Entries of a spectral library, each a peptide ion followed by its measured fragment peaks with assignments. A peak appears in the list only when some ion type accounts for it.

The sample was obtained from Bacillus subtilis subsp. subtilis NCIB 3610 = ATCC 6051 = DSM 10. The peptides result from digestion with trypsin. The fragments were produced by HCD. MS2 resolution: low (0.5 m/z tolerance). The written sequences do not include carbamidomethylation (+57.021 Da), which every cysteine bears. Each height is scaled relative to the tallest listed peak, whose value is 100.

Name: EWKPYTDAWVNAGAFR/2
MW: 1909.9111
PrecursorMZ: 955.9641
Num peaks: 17
288.14 100 a2
298.10 79 b2-H2O
316.21 48 b2
426.16 12 b3-H2O
444.24 17 b3
450.17 16 y4
521.16 20 y5
523.14 11 b4-H2O
635.22 38 y6
734.24 50 y7
735.19 13 y7 isotope
798.47 64 y14²⁺
920.41 36 y8 or b7
946.68 12 precursor-H2O²⁺
991.38 82 y9 or b8
1106.48 39 y10
1107.43 17 y10 isotope
ID confidence: 0.99

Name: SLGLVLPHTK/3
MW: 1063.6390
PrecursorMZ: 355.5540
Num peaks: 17
201.06 14 b2
248.18 17 y2
258.16 11 b3
270.11 31 y7³⁺
348.21 4 y6²⁺
367.26 17 y3-H2O
385.23 29 y3
386.22 5 y3 isotope
464.19 29 y4-H2O
465.12 8 y4-H2O isotope
482.19 100 y4
483.19 21 y4 isotope
577.36 9 y5-H2O
595.20 27 y5
596.17 11 y5 isotope
694.42 32 y6
695.37 10 y6 isotope
ID confidence: 0.99